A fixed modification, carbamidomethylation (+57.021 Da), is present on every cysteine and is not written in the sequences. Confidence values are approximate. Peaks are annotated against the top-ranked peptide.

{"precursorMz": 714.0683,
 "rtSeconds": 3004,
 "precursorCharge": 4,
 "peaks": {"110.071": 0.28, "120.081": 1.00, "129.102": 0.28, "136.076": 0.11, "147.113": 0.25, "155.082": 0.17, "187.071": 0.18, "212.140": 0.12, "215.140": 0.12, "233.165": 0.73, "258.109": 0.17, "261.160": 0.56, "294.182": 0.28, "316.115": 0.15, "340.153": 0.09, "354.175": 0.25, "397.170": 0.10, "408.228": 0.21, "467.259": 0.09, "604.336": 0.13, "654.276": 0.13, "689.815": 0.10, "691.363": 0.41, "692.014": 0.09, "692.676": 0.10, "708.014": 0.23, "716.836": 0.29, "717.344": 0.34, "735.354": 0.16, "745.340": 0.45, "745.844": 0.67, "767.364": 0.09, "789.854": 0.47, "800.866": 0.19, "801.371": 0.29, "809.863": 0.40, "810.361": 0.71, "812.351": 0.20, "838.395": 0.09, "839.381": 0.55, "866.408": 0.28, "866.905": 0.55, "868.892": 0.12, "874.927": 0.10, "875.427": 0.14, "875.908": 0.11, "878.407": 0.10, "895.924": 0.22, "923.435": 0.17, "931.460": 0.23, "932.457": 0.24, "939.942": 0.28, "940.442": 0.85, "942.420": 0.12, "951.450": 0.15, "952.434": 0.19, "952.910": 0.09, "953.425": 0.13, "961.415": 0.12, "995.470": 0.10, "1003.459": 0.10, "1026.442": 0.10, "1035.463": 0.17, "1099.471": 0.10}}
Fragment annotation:
147.113 y1+ +K
604.336 y5+
691.363 y6+ +S
838.395 y7+ +M[Oxidation]
952.434 y8+ +N
1099.471 y9+ +M[Oxidation]
839.381 y14++
961.415 y16++ +DE
258.109 b2+ +QE
129.102 y1-H2O+
952.910 y16-NH3++
1026.442 y17-NH3++
340.153 b3-NH3+
397.170 b4-NH3+
654.276 b6-H2O+
767.364 b7-H2O+
812.351 b14-H2O++
868.892 b15-H2O++
942.420 b16-H2O++
316.115 GEE internal
110.071 imm. H
120.081 imm. F
Peptide matches:
  QEVGEELFDEAHEQLM[Oxidation]NM[Oxidation]SSLQEK	very likely
Mods: oxidation on M16 and oxidation on M18; Chemical formula: C118H185N31O47S2; Error: -1.4 ppm; Matched intensity: 30%; Cleavages seen: 9 of 23; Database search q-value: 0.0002; Precursor neutral mass: 2852.244 Da; Order not fixed by the main ion series: Q1-E2, V3-F8, D9-E10, A11-L15, S20-E23

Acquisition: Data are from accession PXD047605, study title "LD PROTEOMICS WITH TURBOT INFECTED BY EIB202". In terms of species, the sample is from Scophthalmus maximus. Recorded for this sample: material: liver lipid droplets; time: 48 hours post-injection; treatment: PBS injection (control). The protease here was trypsin. Recorded with HCD fragmentation (instrument: Q Exactive HF).